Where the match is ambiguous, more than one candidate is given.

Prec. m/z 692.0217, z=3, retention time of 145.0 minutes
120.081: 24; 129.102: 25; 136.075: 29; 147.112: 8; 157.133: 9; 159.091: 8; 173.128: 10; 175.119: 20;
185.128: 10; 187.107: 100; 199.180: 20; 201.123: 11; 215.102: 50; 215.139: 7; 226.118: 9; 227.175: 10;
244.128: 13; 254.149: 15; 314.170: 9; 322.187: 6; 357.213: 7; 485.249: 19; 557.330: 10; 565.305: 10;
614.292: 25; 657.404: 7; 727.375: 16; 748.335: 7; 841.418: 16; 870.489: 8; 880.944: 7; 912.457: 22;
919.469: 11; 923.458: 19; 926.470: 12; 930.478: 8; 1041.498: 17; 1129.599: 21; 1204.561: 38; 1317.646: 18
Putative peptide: DVVSLDKLYEANLEYFR
Certainty: confident
Other possibilities: n/a
Modified residues: none
Elemental formula: C95H144N22O30
Theoretical neutral mass: 2073.0419 Da
Mass error: +0.7 ppm
Backbone bonds with an ion: 12 of 16
Measured neutral mass: 2073.043 Da
Residues whose order the peaks leave open: D1-V2, S4-K7
Annotation:
120.081: immonium F
136.075: immonium Y
173.128: internal-SL-CO
175.119: y1
187.107: a2
201.123: internal-SL
215.102: b2
244.128: internal-DK
314.170: b3
322.187: y2
357.213: internal-LDK
485.249: y3
614.292: y4
727.375: y5
841.418: y6
870.489: b8
880.944: y14 2+
912.457: y7
930.478: y15 2+
1041.498: y8
1204.561: y9
1317.646: y10

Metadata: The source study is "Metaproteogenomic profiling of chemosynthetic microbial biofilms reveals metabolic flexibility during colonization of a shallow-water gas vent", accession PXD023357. Sample details: organism: microbial mat metagenome (Epsilon- and Gammaproteobacteria); material: filamentous microbial biofilm; setting: shallow-water marine gas vent, about 3 m depth; extract: total protein, Laemmli buffer and urea, in-gel trypsin digest; method: label-free nanoLC-MS/MS, C18, Q Exactive HF, data-dependent acquisition. Protease: trypsin.